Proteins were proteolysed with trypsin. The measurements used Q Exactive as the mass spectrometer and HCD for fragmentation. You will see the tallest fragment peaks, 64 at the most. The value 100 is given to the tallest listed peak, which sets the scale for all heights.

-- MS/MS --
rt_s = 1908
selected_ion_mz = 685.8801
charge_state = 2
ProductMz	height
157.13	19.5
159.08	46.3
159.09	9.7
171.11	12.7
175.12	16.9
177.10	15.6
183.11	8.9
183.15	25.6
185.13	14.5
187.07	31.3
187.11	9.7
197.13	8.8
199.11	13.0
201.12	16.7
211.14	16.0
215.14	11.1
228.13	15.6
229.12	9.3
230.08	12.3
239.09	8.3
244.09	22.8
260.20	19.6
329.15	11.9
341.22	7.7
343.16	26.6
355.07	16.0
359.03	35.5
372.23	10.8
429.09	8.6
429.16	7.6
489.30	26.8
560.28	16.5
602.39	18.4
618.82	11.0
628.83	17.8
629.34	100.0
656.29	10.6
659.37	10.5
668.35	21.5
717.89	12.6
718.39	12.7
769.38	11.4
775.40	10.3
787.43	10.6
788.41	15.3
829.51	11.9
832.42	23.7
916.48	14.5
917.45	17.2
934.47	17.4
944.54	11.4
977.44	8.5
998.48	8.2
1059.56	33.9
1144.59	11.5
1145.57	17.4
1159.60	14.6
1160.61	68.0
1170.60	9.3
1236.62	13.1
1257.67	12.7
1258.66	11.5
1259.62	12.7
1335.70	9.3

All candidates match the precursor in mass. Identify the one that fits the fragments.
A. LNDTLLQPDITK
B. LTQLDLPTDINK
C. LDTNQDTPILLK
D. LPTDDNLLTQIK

Answer: D

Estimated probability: 0.99
Assignments: a2 = 183.15, b2 = 211.14, y2 = 260.20, int NLL = 341.22, int DNL = 343.16, int PTDD = 429.16, y4 = 489.30, y5 = 602.39, y11^2 = 629.34, b6 = 656.29, b7 = 769.38, y7 = 829.51, y8 = 944.54, y9 = 1059.56, y10 = 1160.61, y11 = 1257.67